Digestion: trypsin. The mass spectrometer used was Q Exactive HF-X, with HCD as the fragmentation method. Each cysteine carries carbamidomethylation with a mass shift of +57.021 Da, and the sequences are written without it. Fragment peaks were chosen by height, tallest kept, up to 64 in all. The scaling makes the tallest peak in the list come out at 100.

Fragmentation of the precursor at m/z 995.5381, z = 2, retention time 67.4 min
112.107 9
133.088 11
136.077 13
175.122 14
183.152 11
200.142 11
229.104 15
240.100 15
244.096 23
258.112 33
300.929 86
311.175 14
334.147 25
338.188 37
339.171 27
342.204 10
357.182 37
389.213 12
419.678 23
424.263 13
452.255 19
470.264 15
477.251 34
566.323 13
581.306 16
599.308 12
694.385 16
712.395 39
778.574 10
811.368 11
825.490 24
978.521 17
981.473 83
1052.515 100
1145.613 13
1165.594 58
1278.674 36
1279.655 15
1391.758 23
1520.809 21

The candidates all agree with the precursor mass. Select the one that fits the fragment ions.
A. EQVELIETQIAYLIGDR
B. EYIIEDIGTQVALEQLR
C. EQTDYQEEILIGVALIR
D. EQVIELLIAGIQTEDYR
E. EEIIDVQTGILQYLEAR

Answer: D

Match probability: 99%
Marked peaks:
ion	m/z
immonium Y	136.08
y1+	175.12
b2-H2O+	240.10
b2+	258.11
y2+	338.19
b3-H2O+	339.17
int(VIE)	342.20
b3+	357.18
b4-H2O+	452.26
b4+	470.26
b5-H2O+	581.31
b5+	599.31
b6-H2O+	694.39
b6+	712.40
y6+	811.37
b7+	825.49
y8+	981.47
y9+	1052.52
y10+	1165.59
y11+	1278.67
y12+	1391.76
y13+	1520.81